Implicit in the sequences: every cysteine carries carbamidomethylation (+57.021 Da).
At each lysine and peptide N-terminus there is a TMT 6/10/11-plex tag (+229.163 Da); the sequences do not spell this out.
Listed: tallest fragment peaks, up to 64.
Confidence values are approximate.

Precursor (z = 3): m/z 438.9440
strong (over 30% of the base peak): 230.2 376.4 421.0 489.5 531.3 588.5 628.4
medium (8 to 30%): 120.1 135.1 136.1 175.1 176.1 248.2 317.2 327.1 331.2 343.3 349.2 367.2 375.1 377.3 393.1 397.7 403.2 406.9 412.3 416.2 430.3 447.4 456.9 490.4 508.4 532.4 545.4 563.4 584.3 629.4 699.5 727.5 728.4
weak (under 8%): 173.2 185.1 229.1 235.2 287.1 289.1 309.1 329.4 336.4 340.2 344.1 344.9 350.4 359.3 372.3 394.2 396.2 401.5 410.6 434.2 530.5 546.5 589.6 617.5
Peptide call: WDPVVLK
ID confidence: near certain, 98%
Other possibilities: none
Precursor error: -0.9 ppm; Cleavages seen: 6 of 6
Assigned peaks: y1-NH3 (359.3), y1 (376.4), y1 iso1 (377.3), y5^2+ (393.1), b1 (416.2), y2 (489.5), y2 iso1 (490.4), b2 (531.3), b2 iso1 (532.4), y3 (588.5), y3 iso1 (589.6), b3 (628.4), b3 iso1 (629.4), b4 (727.5), b4 iso1 (728.4)

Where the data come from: Sample from Homo sapiens. Digestion was done with trypsin. Precursors were fragmented using HCD; instrument: Orbitrap Fusion. Fragments were measured at unit resolution, so match them within 0.5 m/z.